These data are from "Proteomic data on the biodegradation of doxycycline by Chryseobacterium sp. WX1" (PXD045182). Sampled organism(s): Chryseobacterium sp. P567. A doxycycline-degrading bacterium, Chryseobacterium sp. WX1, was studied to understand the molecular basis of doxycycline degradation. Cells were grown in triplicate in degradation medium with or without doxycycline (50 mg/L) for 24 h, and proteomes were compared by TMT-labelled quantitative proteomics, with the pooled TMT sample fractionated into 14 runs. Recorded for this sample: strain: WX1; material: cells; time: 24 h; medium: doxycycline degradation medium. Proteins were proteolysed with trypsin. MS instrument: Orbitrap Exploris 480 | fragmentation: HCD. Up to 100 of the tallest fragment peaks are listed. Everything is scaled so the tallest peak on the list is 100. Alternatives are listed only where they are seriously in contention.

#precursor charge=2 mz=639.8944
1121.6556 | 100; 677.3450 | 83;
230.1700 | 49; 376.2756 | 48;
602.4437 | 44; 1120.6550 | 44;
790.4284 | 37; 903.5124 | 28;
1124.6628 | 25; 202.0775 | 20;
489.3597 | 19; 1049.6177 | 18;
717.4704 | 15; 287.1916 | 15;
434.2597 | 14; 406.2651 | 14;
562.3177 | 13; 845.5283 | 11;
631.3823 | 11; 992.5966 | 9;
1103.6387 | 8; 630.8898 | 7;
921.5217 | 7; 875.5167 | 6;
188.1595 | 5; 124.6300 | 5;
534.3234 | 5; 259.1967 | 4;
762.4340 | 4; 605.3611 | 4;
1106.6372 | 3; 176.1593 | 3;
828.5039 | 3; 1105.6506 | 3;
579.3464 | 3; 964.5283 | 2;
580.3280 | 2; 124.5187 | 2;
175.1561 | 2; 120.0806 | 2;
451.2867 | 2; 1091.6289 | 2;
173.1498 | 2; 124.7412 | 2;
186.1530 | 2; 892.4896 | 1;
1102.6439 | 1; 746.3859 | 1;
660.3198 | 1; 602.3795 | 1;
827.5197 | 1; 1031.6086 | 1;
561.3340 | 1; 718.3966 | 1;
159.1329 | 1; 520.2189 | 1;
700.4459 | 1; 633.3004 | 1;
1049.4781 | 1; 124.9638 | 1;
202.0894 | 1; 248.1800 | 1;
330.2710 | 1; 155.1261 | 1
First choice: (+229.16)-GFQDLIK(+229.16) (very strong)
Theoretical neutral mass: 1277.7749 Da | Precursor error: -0.5 ppm | Backbone bonds with an ion: 6 of 6 | From protein: Adenosine kinase (EU348_09925, A0A411DMC6) | Neutral mass: 1277.774 Da
Fragment matches: {"120.08": "immonium F", "230.17": "whole tag", "259.20": "a1+", "287.19": "b1+", "376.28": "y1+", "406.27": "a2+", "434.26": "b2+", "489.36": "y2+", "534.32": "a3+", "562.32": "b3+", "602.44": "y3+", "630.89": "precursor-H2O++", "631.38": "precursor-NH3++", "660.32": "b4-NH3+", "677.35": "b4+", "700.45": "y4-NH3+", "717.47": "y4+", "762.43": "a5+", "790.43": "b5+", "827.52": "y5-H2O+", "828.50": "y5-NH3+", "845.53": "y5+", "875.52": "a6+", "903.51": "b6+", "992.60": "y6+"}